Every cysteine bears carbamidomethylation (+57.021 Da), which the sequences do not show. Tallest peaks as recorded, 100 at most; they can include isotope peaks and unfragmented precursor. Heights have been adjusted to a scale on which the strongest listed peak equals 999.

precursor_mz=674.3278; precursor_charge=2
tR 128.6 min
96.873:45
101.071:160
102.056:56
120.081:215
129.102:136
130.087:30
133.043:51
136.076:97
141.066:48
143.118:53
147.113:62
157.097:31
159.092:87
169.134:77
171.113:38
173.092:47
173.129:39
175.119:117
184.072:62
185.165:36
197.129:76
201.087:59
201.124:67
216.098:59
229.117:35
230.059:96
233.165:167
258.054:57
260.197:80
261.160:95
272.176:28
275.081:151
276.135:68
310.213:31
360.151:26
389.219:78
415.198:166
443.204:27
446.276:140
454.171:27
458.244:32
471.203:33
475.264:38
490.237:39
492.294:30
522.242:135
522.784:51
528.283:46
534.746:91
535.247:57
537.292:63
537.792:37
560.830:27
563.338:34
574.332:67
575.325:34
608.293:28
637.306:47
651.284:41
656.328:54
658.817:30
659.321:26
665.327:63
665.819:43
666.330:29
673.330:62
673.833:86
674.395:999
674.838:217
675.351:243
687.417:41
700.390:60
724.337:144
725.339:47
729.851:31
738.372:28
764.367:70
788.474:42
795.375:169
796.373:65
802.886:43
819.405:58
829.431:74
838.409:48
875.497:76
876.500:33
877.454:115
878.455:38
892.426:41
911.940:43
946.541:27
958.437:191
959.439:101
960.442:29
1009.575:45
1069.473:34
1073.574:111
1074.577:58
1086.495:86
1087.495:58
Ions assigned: y(1) +K (147.113); y(4) +PMM(+15.99) (522.242); y(5) +E (651.284); y(6) +L (764.367); y(7) +L (877.454); y(9) +PV (1073.574); y(9)^2 (537.292); b(2) +CN (275.081); b(4) +PV (471.203); y(1)-18 (129.102); y(1)-17 (130.087); y(4)-64 (458.244); y(9)-64 (1009.575); y(9)-18^2 (528.283); b(2)-17 (258.054); b(4)-17 (454.171); a(1) (133.043); a(4) (443.204); parent-18^2 (665.327); parent-17^2 (665.819); imm(E) (102.056); y(9)^2 isotope (537.792); y(7) isotope (878.455); y(9) isotope (1074.577)
Ranked matches:
- CNPVLLEPMM(+15.99)K (likely, 65%)
- CNPVLLEPM(+15.99)MK (long shot, 35%)
These differ only in where the modification sits.
Neutral mass: 1346.641 Da

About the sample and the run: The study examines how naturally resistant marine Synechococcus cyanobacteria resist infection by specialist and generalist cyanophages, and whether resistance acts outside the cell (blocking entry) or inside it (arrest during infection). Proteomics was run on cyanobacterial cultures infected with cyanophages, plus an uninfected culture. Experimental condition: organism: Synechococcus; treatment: cyanophage infection. The protease used was trypsin. The instrument was Q Exactive, and the fragmentation method was HCD.